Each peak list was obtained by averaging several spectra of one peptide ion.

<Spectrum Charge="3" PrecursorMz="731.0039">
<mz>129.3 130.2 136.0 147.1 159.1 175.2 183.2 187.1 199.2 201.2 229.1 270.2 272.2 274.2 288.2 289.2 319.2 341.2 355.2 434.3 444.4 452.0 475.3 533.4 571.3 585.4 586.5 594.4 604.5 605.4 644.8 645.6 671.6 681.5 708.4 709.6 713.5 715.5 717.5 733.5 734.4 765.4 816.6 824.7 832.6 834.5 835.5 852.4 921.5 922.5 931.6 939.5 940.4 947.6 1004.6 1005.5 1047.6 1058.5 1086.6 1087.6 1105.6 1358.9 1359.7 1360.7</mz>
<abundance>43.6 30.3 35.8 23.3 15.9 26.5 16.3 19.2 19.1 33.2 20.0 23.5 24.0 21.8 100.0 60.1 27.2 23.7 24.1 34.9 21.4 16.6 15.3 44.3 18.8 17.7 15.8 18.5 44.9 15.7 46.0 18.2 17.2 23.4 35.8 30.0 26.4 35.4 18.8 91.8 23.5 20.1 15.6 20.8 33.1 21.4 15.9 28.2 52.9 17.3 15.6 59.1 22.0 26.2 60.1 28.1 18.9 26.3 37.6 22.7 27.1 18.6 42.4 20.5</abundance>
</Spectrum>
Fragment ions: 147.1 [y1 +K], 319.2 [y3 +TA], 434.3 [y4 +D], 533.4 [y5 +V], 604.5 [y6 +A], 733.5 [y7 +E], 832.6 [y8 +V], 947.6 [y9 +D], 1004.6 [y10 +G], 1105.6 [y11 +T], 270.2 [b2 +IR], 708.4 [b5 +YC(+57.02)D], 765.4 [b6 +G], 852.4 [b7 +S], 939.5 [b8 +S], 1086.6 [b9 +F], 594.4 [b10 2+ +T], 1359.7 [b12 +GD], 201.2 [y2-NH3], 834.5 [b7-H2O], 921.5 [b8-H2O], 585.4 [b10-H2O 2+], 605.4 [y6 iso1], 734.4 [y7 iso1], 940.4 [b8 iso1], 1005.5 [y10 iso1], 1087.6 [b9 iso1], 1360.7 [b12 iso1]
ID: IRYC(+57.02)DGSSFTGDVEAVDTAK - secure, 99%
Mods: carbamidomethylation on C4
Formula: C92H143N25O35S
Calculated mass: 2189.9899 Da
Explained intensity: 50%
Cleavages seen: 15 of 19
Order not shown by the fragments: I1-R2, Y3-D5, T18-A19

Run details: Source species: Zea mays. Fragmented using HCD. Low-resolution MS/MS; allow 0.5 m/z on fragment masses.